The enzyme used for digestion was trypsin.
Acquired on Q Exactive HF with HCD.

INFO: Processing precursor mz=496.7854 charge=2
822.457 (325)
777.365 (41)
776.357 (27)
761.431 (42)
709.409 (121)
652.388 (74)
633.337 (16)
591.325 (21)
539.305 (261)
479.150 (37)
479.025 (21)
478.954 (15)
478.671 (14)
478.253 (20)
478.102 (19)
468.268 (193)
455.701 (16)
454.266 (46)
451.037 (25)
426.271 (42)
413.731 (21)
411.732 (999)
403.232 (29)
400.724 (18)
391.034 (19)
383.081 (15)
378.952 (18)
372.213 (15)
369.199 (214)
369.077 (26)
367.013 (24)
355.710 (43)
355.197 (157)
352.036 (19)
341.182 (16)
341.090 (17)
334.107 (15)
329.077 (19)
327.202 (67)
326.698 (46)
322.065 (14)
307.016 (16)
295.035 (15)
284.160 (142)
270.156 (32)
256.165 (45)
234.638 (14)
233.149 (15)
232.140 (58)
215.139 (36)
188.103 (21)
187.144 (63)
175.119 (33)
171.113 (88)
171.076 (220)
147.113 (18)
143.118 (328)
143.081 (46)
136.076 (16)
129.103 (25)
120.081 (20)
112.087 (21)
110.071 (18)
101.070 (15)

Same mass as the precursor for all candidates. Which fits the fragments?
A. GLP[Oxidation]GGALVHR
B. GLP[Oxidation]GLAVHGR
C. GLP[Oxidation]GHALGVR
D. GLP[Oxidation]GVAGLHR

B, namely GLP[Oxidation]GLAVHGR. Ion matches (b and y): 10 for A, 16 for B, 10 for C and 10 for D.

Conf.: 90%
Matched peaks:
- y8++, 411.732
- a2, 143.118
- y8, 822.457
- y5, 539.305
- int(P[Oxidation]G), 171.076
- y3, 369.199
- y4, 468.268
- int(P[Oxidation]GLA), 355.197
- b3, 284.160
- y7, 709.409
- b2, 171.113
- y6, 652.388
- y2, 232.140
- int(P[Oxidation]G-CO), 143.081
- y6++, 326.698
- b5, 454.266
- a3, 256.165
- b8, 761.431
- a5, 426.271
- y1, 175.119
- y5++, 270.156
- int(P[Oxidation]GLAVH), 591.325
- R-NH3 immonium, 112.087
- H immonium, 110.071
- b9-H2O++, 400.724
- b4, 341.182
- b8-H2O++, 372.213